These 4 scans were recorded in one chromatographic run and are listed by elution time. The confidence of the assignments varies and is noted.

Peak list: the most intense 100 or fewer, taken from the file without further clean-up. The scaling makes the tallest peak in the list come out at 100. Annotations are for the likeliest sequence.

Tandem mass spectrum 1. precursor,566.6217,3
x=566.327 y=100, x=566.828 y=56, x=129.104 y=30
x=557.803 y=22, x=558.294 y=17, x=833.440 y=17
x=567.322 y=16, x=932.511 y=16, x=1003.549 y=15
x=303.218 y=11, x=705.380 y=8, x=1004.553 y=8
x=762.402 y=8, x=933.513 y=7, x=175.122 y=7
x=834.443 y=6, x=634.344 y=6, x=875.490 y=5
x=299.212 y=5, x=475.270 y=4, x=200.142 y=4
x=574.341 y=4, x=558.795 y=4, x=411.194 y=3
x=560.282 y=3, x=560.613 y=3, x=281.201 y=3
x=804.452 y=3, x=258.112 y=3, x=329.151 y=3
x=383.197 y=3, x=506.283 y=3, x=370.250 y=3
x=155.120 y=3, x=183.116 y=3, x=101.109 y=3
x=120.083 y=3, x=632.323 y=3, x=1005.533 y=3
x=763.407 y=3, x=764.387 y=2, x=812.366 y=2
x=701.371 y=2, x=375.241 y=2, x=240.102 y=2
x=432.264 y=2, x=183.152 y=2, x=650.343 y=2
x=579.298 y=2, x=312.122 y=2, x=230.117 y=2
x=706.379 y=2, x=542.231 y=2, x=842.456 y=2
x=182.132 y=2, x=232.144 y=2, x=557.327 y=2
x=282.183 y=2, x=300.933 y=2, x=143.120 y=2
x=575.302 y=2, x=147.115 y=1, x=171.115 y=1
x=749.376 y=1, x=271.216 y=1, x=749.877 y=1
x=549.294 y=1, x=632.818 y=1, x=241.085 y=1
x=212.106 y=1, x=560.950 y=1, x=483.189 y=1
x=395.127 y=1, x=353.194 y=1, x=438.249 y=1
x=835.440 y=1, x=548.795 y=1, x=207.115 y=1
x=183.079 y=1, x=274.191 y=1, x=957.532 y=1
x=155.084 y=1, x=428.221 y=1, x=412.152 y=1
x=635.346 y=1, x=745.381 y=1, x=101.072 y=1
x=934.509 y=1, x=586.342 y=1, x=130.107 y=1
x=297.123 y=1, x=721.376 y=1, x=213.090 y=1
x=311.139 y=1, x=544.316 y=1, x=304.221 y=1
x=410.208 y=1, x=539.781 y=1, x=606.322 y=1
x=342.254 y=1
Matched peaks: y1 +K at 147.115, y5 at 606.322, y7 +SA at 764.387, y10^2+ +ADK at 539.781, y11^2+ +A at 575.302, y12^2+ +N at 632.323, y14^2+ +SF at 749.376, y1-H2O at 129.104, b2-NH3 at 183.079, a1 at 101.072, parent-H2O^3+ at 560.282, immonium K at 101.109, immonium F at 120.083, y1-H2O isotope at 130.107, parent-H2O^3+ isotope at 560.613, parent-H2O^3+ 2nd isotope at 560.950, y14^2+ isotope at 749.877
Match: QASFNAADKSATQTEK selected as M+1
Certainty: 70%
Other candidates: nothing close
Precursor neutral mass: 1696.843 Da (M+1 peak)

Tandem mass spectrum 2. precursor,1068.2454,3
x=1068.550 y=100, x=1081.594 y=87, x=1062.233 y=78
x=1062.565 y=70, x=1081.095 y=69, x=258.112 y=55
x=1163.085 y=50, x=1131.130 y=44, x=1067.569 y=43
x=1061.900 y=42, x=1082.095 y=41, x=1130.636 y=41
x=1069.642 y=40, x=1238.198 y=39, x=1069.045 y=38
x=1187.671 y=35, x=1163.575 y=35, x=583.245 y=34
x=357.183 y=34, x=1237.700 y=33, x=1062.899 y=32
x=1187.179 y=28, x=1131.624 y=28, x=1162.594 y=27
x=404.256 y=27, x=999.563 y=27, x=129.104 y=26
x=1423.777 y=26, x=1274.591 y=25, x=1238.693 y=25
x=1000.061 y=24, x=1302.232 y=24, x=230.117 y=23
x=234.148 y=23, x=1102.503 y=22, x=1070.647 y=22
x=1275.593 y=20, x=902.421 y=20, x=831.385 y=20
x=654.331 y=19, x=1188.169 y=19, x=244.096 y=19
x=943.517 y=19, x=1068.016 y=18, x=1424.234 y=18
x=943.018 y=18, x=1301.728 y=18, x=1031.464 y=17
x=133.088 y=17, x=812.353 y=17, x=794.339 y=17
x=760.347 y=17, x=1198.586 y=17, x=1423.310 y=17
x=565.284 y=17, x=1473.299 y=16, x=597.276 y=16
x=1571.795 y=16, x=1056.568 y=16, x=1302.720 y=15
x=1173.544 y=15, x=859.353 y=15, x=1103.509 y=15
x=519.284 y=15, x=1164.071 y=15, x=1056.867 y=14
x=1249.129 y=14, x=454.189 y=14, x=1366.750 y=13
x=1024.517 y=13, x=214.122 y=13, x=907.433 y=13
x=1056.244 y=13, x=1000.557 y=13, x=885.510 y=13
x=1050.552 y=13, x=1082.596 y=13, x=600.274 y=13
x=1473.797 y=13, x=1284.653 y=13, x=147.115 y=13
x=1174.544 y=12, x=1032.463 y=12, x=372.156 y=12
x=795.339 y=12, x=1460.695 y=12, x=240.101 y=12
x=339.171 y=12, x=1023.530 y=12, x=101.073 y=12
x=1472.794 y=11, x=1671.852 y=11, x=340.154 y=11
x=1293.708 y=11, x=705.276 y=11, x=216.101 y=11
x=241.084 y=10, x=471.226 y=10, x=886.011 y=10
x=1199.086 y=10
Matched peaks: y1 +K at 147.115, y2 +S at 234.148, y4 +AV at 404.256, y5 +D at 519.284, y17^2+ at 885.510, y18^2+ +D at 943.018, y19^2+ +L at 999.563, y20^2+ +Y at 1081.095, y21^2+ +V at 1130.636, y22^2+ +L at 1187.179, y23^2+ +T at 1237.700, y24^2+ +Q at 1301.728, y27^2+ +VNE at 1472.794, b2 +QE at 258.112, b3 +V at 357.183, b4 +N at 471.226, b5 +E at 600.274, y1-H2O at 129.104, b2-H2O at 240.101, b2-NH3 at 241.084, b3-H2O at 339.171, b3-NH3 at 340.154, b5-NH3 at 583.245, b7-NH3 at 812.353, b9-H2O at 1023.530, b9-NH3 at 1024.517, a1 at 101.073, a2 at 230.117, parent-H2O^3+ at 1061.900, int. VN at 214.122, int. SQ at 216.101, int. NE at 244.096, int. NEQ at 372.156, y17^2+ isotope at 886.011, y18^2+ isotope at 943.517, y19^2+ isotope at 1000.061, y19^2+ 2nd isotope at 1000.557, parent-H2O^3+ isotope at 1062.233, parent-H2O^3+ 2nd isotope at 1062.565, parent-H2O^3+ 3rd isotope at 1062.899, y20^2+ isotope at 1081.594, y20^2+ 2nd isotope at 1082.095, y20^2+ 3rd isotope at 1082.596, y21^2+ isotope at 1131.130, y21^2+ 2nd isotope at 1131.624, y22^2+ isotope at 1187.671, y22^2+ 2nd isotope at 1188.169, y23^2+ isotope at 1238.198, y23^2+ 2nd isotope at 1238.693, y24^2+ isotope at 1302.232, y27^2+ isotope at 1473.299, y27^2+ 2nd isotope at 1473.797
Match: QEVNEQTLVYLDNAATSQKPQIVIDAVSK selected as M+1
Certainty: 99%
Other candidates: nothing close
PTMs: none; Cleavages seen: 15 of 28; Precursor neutral mass: 3201.714 Da (M+1 peak); Residues the ladder does not order: Q1-E2, N13-I24, A26-V27

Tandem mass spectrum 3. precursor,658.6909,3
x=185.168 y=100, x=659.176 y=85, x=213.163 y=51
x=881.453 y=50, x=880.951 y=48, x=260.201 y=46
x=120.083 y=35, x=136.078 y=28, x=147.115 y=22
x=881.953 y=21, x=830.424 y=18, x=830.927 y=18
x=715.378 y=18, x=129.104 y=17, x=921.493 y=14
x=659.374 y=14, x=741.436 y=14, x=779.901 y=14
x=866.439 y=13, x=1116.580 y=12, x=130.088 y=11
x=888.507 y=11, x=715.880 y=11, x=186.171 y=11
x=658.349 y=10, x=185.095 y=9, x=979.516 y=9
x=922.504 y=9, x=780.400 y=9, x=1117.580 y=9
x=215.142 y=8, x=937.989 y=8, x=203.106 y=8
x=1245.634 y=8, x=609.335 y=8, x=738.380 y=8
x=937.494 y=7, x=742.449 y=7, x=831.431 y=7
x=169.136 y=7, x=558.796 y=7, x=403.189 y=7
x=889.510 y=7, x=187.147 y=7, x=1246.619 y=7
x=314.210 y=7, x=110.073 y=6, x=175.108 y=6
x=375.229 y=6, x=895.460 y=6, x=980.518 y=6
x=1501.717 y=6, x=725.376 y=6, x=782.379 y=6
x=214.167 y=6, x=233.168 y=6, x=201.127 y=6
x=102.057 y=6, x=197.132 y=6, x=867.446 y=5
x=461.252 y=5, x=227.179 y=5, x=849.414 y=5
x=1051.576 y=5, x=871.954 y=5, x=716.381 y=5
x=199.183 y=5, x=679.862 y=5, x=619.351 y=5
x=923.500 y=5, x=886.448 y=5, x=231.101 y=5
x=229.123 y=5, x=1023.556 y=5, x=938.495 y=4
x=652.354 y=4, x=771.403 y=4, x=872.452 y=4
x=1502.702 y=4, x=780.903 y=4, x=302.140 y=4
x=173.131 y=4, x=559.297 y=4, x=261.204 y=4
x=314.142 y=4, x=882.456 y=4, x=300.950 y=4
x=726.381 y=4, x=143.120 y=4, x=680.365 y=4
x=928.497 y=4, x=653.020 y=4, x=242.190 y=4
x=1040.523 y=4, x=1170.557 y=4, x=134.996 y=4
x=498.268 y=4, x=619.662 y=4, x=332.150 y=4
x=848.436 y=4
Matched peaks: y1 +K at 147.115, y2 +L at 260.201, y3 +D at 375.229, y5 +SF at 609.335, y6 +E at 738.380, y7 +Q at 866.439, y8 +I at 979.516, y9 +H at 1116.580, y9^2+ at 558.796, y10 +E at 1245.634, y11^2+ +L at 679.862, y12^2+ +A at 715.378, y13^2+ +E at 779.901, y14^2+ +T at 830.424, y15^2+ +T at 880.951, y16^2+ +L at 937.494, b2 +VL at 213.163, b3 +T at 314.210, y1-H2O at 129.104, y1-NH3 at 130.088, y2-H2O at 242.190, y7-H2O at 848.436, y7-NH3 at 849.414, y15-H2O^2+ at 871.954, y16-H2O^2+ at 928.497, a2 at 185.168, parent-H2O^3+ at 652.354, int. TT-CO at 175.108, int. TT-H2O at 185.095, int. LT-CO at 187.147, int. LT-H2O at 197.132, int. DL-CO at 201.127, int. TT at 203.106, int. LT at 215.142, int. DL at 229.123, int. TE at 231.101, int. TEA at 302.140, int. TTE-H2O at 314.142, int. TTE at 332.150, int. TTEA at 403.189, immonium E at 102.057, immonium H at 110.073, immonium F at 120.083, a2 isotope at 186.171, b2 isotope at 214.167, y2 isotope at 261.204, y9^2+ isotope at 559.297, y11^2+ isotope at 680.365, y12^2+ isotope at 715.880, y12^2+ 2nd isotope at 716.381, y13^2+ isotope at 780.400, y13^2+ 2nd isotope at 780.903, y14^2+ isotope at 830.927, y14^2+ 2nd isotope at 831.431, y7 isotope at 867.446, y15-H2O^2+ isotope at 872.452, y15^2+ isotope at 881.453, y15^2+ 2nd isotope at 881.953, y15^2+ 3rd isotope at 882.456, y16^2+ isotope at 937.989, y16^2+ 2nd isotope at 938.495, y8 isotope at 980.518, y9 isotope at 1117.580
Match: VLTTEALEHIQESFDLK selected as M+1
Certainty: 99%
Other candidates: nothing close
PTMs: none; Cleavages seen: 15 of 16; Precursor neutral mass: 1973.051 Da (M+1 peak); Residues the ladder does not order: S13-F14

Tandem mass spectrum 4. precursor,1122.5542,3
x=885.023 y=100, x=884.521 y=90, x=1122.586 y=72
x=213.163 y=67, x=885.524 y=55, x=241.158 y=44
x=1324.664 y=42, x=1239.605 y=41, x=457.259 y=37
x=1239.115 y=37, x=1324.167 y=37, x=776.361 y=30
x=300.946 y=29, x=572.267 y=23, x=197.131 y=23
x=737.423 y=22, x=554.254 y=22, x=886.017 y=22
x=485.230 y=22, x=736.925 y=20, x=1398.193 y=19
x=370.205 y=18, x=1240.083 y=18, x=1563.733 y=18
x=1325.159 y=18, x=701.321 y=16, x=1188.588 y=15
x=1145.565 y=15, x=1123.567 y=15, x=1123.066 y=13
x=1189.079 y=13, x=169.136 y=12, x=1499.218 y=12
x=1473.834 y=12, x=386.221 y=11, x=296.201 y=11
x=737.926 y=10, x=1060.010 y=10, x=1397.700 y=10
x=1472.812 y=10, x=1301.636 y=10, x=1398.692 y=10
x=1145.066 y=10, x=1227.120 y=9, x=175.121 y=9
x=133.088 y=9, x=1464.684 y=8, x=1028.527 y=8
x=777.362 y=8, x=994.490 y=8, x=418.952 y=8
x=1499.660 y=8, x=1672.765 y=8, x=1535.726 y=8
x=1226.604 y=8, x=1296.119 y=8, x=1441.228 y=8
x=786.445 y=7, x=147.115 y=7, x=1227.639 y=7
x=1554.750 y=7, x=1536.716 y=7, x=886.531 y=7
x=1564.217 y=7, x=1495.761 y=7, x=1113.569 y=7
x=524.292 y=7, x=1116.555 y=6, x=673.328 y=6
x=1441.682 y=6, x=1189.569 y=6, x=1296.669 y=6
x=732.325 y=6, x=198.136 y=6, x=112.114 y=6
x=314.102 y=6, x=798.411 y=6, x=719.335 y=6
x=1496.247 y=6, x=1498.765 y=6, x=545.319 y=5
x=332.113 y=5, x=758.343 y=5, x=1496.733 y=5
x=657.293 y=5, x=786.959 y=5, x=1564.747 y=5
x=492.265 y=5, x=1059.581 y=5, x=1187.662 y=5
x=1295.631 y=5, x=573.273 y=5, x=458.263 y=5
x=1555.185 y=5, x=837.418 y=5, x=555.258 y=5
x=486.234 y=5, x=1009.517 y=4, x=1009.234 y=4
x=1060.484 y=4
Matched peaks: y1 +R at 175.121, y3 +PN at 386.221, y4 +A at 457.259, y9 at 1028.527, y12 +TGD at 1301.636, y13 +Y at 1464.684, y14 +A at 1535.726, y18^2+ at 994.490, y19^2+ +M at 1060.010, y20^2+ +L at 1116.555, y21^2+ +G at 1145.066, y22^2+ +S at 1188.588, y23^2+ +T at 1239.115, y25^2+ +GI at 1324.167, y26^2+ +F at 1397.700, y27^2+ +S at 1441.228, b2 +[+26.0157]-TL at 241.158, b3 +E at 370.205, b4 +D at 485.230, b5 +S at 572.267, b6 +F at 719.335, b7 +G at 776.361, y29-NH3^2+ at 1554.750, b5-H2O at 554.254, b6-H2O at 701.321, b7-H2O at 758.343, a2 at 213.163, int. EDS-H2O at 314.102, int. EDS at 332.113, y4 isotope at 458.263, b4 isotope at 486.234, b5-H2O isotope at 555.258, b5 isotope at 573.273, b7 isotope at 777.362, y21^2+ isotope at 1145.565, y22^2+ isotope at 1189.079, y25^2+ isotope at 1324.664, y25^2+ 2nd isotope at 1325.159, y26^2+ isotope at 1398.193, y26^2+ 2nd isotope at 1398.692, y14 isotope at 1536.716
Match: [+26.0157]-TLEDSFGITSGLMTTIHAYTGDQNTLDAPNR
Certainty: 90%
Other candidates: nothing close
PTMs: an acetaldehyde adduct on the N-terminus; Cleavages seen: 19 of 30; Precursor neutral mass: 3364.641 Da; Residues the ladder does not order: T1-L2, T14-H17, T20-D22, Q23-D27, P29-N30

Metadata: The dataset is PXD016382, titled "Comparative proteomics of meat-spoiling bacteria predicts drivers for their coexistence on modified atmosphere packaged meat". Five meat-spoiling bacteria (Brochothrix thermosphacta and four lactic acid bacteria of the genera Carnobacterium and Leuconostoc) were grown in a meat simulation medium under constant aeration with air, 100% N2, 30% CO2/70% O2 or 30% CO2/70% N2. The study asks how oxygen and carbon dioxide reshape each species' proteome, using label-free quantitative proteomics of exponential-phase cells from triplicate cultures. Conditions of this sample: material: bacterial cells; medium: meat simulation medium; time: exponential growth phase. Digestion protease: trypsin. The peptide ions were fragmented by HCD; the mass spectrometer was Q Exactive HF-X.